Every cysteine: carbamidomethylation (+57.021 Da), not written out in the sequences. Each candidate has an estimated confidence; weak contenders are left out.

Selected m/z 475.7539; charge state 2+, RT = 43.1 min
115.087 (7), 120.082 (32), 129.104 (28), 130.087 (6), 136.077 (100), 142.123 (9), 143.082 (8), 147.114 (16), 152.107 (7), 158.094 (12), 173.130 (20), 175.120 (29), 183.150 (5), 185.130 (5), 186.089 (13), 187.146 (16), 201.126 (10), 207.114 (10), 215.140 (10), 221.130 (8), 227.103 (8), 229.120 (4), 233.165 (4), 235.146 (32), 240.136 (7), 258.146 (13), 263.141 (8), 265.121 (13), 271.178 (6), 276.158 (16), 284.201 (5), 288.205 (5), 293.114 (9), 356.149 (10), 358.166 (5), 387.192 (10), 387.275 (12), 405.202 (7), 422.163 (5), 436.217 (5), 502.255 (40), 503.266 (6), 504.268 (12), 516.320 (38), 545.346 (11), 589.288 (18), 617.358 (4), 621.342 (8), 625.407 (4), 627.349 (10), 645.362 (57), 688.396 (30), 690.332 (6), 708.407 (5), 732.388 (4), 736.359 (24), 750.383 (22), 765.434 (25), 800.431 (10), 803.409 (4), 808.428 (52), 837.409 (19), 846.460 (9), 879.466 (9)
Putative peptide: LTFSPEEK [fairly confident, 90%]
Error: +18.5 ppm | Intensity explained: 28% | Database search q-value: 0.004
Peak assignments:
imm(F)	120.082
y1-H2O	129.104
y1-NH3	130.087
y1	147.114
a2	187.146
b2	215.140
y2-H2O	258.146
y2	276.158
internal PEE	356.149
y3-H2O	387.192
y3	405.202
y4	502.255
y5	589.288
y6	736.359
y7	837.409

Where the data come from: For digestion, trypsin was used. Spectra were acquired by HCD fragmentation; the instrument was Orbitrap Fusion Lumos.